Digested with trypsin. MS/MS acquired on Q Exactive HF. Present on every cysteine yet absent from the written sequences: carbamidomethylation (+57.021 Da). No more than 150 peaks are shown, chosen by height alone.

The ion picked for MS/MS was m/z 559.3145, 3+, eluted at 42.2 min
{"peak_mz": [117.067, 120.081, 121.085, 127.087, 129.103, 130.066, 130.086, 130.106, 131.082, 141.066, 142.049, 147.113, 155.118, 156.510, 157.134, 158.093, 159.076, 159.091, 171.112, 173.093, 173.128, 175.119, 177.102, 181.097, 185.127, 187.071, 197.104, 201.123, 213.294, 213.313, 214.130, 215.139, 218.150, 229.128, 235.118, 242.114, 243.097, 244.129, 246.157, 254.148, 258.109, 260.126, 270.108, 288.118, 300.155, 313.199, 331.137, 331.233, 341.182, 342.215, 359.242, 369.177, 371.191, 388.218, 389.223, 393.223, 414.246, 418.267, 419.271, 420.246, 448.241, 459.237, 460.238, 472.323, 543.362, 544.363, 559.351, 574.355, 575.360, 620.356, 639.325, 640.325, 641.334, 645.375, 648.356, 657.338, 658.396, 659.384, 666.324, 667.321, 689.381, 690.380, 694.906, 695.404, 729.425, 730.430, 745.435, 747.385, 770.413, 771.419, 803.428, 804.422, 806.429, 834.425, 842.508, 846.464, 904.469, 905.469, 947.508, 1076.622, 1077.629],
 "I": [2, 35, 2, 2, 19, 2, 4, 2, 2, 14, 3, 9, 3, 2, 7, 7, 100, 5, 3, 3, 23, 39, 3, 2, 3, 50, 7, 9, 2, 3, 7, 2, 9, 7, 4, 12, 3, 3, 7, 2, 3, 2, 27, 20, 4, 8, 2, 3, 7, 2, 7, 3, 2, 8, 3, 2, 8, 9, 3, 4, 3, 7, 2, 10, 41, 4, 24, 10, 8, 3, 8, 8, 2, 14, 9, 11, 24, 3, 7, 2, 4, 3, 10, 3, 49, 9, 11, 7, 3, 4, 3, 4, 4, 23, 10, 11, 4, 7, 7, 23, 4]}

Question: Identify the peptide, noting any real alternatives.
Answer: DATVGRPHIADALIAR - near certain

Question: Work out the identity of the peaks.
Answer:
  157.134 internal IA-CO
  158.093 y1-NH3+
  159.076 a2+
  173.093 internal AT
  173.128 internal TV-CO
  175.119 y1+
  185.127 internal IA
  187.071 b2+
  201.123 internal TV
  214.130 internal GR
  229.128 y2-NH3+
  235.118 internal PH
  246.157 y2+
  258.109 internal ADA
  260.126 a3+
  270.108 b3-H2O+
  288.118 b3+
  300.155 internal IAD
  313.199 internal VGR
  342.215 y3-NH3+
  359.242 y3+
  369.177 b4-H2O+
  371.191 internal IADA
  414.246 internal TVGR
  448.241 internal GRPH
  472.323 y4+
  543.362 y5+
  544.363 y5+ isotope
  645.375 y12++
  658.396 y6+
  694.906 y13++
  695.404 y13++ isotope
  729.425 y7+
  730.430 y7+ isotope
  745.435 y14++
  806.429 a8+
  834.425 b8+
  842.508 y8+
  947.508 b9+
  1076.622 y10+
  1077.629 y10+ isotope

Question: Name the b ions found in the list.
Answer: b2, b3, b8 and b9.

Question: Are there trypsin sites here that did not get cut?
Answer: No site was missed.